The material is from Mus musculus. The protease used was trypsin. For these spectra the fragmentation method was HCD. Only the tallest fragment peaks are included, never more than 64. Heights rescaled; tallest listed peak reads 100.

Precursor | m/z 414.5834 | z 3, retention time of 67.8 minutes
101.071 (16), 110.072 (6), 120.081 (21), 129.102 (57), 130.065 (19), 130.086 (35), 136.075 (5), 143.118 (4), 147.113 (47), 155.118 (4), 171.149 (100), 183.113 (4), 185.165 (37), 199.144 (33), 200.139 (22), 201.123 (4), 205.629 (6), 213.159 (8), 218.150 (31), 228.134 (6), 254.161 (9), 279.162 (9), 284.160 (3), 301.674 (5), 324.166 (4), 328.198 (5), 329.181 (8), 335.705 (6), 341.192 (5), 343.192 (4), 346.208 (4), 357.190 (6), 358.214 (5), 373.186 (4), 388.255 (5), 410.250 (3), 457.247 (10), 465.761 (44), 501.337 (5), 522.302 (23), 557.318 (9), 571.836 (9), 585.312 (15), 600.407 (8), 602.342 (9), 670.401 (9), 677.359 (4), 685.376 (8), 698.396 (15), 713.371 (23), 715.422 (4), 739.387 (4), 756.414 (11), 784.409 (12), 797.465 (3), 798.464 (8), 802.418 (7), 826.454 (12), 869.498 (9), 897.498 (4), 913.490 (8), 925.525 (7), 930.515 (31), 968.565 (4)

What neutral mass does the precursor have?
1240.728 Da, found by subtracting 1.00728 from the m/z and multiplying the difference by 3.

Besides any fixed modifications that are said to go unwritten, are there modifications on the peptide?
No modifications to list.

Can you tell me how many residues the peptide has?
It contains 11 residues.

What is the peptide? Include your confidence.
{"VVIPRSPFQAK": 0.99}

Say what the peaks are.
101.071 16 Q immonium
110.072 6 unknown
120.081 21 F immonium
129.102 57 y1-H2O
130.065 19 unknown
130.086 35 y1-NH3
136.075 5 unknown
143.118 4 unknown
147.113 47 y1
155.118 4 unknown
171.149 100 a2
183.113 4 unknown
185.165 37 internal VI-CO
199.144 33 b2
200.139 22 y2-H2O
201.123 4 y2-NH3
205.629 6 unknown
213.159 8 internal VI
218.150 31 y2
228.134 6 unknown
254.161 9 internal PR
279.162 9 unknown
284.160 3 unknown
301.674 5 unknown
324.166 4 unknown
328.198 5 y3-H2O
329.181 8 y3-NH3
335.705 6 unknown
341.192 5 internal PRS
343.192 4 unknown
346.208 4 y3
357.190 6 unknown
358.214 5 unknown
373.186 4 internal PFQ
388.255 5 unknown
410.250 3 unknown
457.247 10 y8-NH3 2+
465.761 44 y8 2+
501.337 5 unknown
522.302 23 y9 2+
557.318 9 unknown
571.836 9 y10 2+
585.312 15 internal PRSPF
600.407 8 unknown
602.342 9 unknown
670.401 9 unknown
677.359 4 y6
685.376 8 unknown
698.396 15 unknown
713.371 23 internal PRSPFQ
715.422 4 unknown
739.387 4 unknown
756.414 11 unknown
784.409 12 unknown
797.465 3 unknown
798.464 8 unknown
802.418 7 unknown
826.454 12 unknown
869.498 9 unknown
897.498 4 unknown
913.490 8 y8-NH3
925.525 7 unknown
930.515 31 y8
968.565 4 unknown

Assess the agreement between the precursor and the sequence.
With a calculated m/z of 414.5837, the error comes to -0.7 ppm.